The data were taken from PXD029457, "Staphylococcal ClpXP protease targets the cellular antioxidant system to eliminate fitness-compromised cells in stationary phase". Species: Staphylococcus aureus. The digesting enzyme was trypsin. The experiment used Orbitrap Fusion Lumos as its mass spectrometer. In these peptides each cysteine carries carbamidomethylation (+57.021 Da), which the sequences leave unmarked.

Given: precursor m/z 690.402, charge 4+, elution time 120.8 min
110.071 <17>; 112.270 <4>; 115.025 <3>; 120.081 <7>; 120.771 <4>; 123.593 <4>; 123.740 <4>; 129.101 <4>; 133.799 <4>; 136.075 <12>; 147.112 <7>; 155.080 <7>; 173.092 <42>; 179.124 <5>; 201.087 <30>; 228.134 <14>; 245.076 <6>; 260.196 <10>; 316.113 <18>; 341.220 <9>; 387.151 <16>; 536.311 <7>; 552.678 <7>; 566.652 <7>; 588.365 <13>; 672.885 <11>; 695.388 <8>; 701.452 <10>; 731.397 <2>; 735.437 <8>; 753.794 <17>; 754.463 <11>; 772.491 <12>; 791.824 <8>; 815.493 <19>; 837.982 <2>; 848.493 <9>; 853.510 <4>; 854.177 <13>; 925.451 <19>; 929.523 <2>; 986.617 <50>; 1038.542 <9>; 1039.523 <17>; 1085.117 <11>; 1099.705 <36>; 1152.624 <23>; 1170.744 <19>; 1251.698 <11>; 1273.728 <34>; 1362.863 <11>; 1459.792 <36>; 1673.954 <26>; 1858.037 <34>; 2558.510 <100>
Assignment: AEDAIVRPQIISGTHAITIALQSLLK
Match probability: 90%
Intensity explained: 49%
Bond coverage: 12 of 25
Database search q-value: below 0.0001
Precursor neutral mass: 2757.579 Da
Order taken from the database: A1-E2, V6-H15, T18-I19, Q22-L24
Assignments:
  110.071 imm H
  129.101 y1-H2O
  147.112 y1
  173.092 a2
  201.087 b2
  245.076 internal ED
  260.196 y2
  316.113 b3
  387.151 b4
  588.365 y5
  701.452 y6
  753.794 y21+++
  772.491 y7
  853.510 y24+++
  986.617 y9
  1099.705 y10
  1170.744 y11
  2558.510 y24